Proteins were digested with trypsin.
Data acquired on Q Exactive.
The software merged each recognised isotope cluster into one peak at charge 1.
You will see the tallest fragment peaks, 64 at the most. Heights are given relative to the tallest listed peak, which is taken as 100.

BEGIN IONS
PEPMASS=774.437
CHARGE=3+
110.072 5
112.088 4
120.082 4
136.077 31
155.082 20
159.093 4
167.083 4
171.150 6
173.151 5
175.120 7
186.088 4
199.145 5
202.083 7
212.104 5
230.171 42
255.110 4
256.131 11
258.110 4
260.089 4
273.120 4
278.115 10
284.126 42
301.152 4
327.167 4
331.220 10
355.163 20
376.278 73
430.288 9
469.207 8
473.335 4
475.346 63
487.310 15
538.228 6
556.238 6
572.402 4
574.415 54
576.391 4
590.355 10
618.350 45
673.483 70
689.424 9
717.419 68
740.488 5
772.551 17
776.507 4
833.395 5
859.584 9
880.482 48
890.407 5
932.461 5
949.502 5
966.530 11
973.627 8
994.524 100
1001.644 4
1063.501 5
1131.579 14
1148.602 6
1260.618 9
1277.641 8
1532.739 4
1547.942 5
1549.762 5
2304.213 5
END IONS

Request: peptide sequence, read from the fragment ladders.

The precursor ion (m/z 774.437, charge 3+) has a neutral mass of 2320.289 Da.

y series, C-terminal end first, starting from the mass of water plus a proton (19.018):
y1 376.278: +357.260 = K(+229.16)
y2 475.346: +99.068 = V
y3 574.415: +99.069 = V
y4 673.483: +99.068 = V
y5 772.551: +99.068 = V
y6 859.584: +87.033 = S
y7 973.627: +114.043 = N
Subtracting the last y ion from MH+: 1347.67 = residues not identified by this step

Take a proton (1.007) as the start and read the b series from the N-terminus:
b1 331.220: +330.213 = T with the terminal +229.16
b2 430.288: +99.068 = V
b3 487.310: +57.022 = G
b4 618.350: +131.040 = M
b5 717.419: +99.069 = V
b6 880.482: +163.063 = Y
b7 994.524: +114.042 = N
b9 1148.602: +154.078 = perhaps G + P (order unknown)
b10 1277.641: +129.039 = E
b? 1549.762: +272.121 = residues not identified by this step

Given the precursor mass, the b ion at 1277.641 and the y ion at 973.627 break bonds that are 71.04 apart: A

These singly charged ions give only part of the sequence: (tmt)-TVGMVYN(154.078 Da)EANSVVVVK(tmt).

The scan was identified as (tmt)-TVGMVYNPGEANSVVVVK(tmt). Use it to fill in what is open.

PG accounts for the 154.078 gap (calc. 154.074).
Whole peptide: calculated 2320.287 Da, measured 2320.289.

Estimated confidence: almost certain
Labelled peaks: 136.077 is Imm-Y, 155.082 is int PG, 171.150 is int VV-CO, 186.088 is int AN, 199.145 is int VV, 202.083 is int NS, 212.104 is int NP, 230.171 is tag ion, 255.110 is int ANS-H2O, 258.110 is int GEA, 273.120 is int ANS, 278.115 is int YN, 284.126 is int PGE, 301.152 is int NSV, 331.220 is b1, 355.163 is int PGEA, 376.278 is y1, 430.288 is b2, 469.207 is int PGEAN, 475.346 is y2, 487.310 is b3, 556.238 is int PGEANS, 574.415 is y3, 590.355 is a4, 618.350 is b4, 673.483 is y4, 689.424 is a5, 717.419 is b5, 772.551 is y5, 859.584 is y6, 880.482 is b6, 966.530 is a7, 973.627 is y7, 994.524 is b7, 1131.579 is b9-NH3, 1148.602 is b9, 1260.618 is b10-NH3, 1277.641 is b10, 1532.739 is b13-NH3, 1549.762 is b13